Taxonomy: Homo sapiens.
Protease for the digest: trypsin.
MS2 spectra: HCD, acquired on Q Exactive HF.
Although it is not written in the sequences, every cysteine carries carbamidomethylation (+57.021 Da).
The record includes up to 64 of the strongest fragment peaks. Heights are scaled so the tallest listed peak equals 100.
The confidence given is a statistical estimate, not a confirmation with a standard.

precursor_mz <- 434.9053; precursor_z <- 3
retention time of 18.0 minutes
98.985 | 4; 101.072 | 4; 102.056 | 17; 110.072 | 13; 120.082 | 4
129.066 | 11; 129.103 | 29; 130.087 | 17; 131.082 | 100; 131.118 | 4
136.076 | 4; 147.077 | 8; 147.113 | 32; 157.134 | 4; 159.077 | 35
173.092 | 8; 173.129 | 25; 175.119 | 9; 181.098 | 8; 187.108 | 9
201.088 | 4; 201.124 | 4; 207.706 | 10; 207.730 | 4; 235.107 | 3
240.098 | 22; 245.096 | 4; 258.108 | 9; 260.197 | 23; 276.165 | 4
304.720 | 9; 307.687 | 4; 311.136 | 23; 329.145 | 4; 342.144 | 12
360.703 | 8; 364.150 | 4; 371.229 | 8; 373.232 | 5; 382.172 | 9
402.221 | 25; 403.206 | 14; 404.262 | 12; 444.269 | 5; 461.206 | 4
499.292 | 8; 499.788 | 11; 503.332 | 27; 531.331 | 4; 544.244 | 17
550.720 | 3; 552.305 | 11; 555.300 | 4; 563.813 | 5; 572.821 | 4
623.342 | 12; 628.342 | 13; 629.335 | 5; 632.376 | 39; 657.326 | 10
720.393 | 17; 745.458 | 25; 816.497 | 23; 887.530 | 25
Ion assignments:
101.072 Imm-Q
102.056 Imm-E
129.103 y1-H2O+
130.087 y1-NH3+
131.082 a2+
147.113 y1+
159.077 b2+
173.092 int(AE-CO)
173.129 int(VT-CO)
201.088 int(AE)
201.124 int(VT)
240.098 int(EQ-H2O)
258.108 int(EQ)
307.687 y5-H2O++
311.136 int(AEQ-H2O)
329.145 int(AEQ)
373.232 y6++
404.262 y3+
444.269 y8++
499.292 y9-H2O++
499.788 y9-NH3++
503.332 y4+
563.813 y10-H2O++
572.821 y10++
632.376 y5+
745.458 y6+
816.497 y7+
887.530 y8+
Match: SAEQAALEVTRK (99%)
Mass error: +0.1 ppm
Intensity explained: 63%
Cleavages seen: 8 of 11
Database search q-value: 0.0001
Residues the ladder does not order: S1-A2, E3-Q4, T10-R11